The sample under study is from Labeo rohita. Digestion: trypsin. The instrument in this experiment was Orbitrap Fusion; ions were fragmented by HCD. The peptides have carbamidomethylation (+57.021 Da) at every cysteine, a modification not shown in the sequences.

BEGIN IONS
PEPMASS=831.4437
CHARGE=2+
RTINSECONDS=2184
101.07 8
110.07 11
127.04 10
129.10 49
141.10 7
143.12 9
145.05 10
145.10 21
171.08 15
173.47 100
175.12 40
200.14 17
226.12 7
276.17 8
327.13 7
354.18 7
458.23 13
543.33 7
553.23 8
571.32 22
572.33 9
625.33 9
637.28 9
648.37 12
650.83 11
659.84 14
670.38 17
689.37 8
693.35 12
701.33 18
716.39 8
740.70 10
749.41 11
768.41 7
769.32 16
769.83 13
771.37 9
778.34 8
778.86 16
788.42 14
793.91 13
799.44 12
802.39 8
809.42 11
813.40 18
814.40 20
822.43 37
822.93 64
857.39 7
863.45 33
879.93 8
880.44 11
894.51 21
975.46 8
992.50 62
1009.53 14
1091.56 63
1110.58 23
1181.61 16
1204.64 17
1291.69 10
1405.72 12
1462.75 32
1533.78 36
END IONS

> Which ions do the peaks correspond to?
| m/z | ion |
|---|---|
| 175.12 | y1 +R |
| 276.17 | y2 +T |
| 648.37 | y6 |
| 749.41 | y7 +T |
| 863.45 | y8 +N |
| 992.50 | y9 +E |
| 1091.56 | y10 +V |
| 1204.64 | y11 +I |
| 1405.72 | y14 +GGS |
| 1462.75 | y15 +G |
| 1533.78 | y16 +A |
| 200.14 | b2 +KA |
| 458.23 | b6 |
| 571.32 | b7 +I |
| 670.38 | b8 +V |
| 354.18 | b5-17 |
| 822.43 | precursor-18^2+ |
| 822.93 | precursor-17^2+ |

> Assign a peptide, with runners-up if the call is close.
KAGGGSIVENTTTGITR
Chance of being right: 99%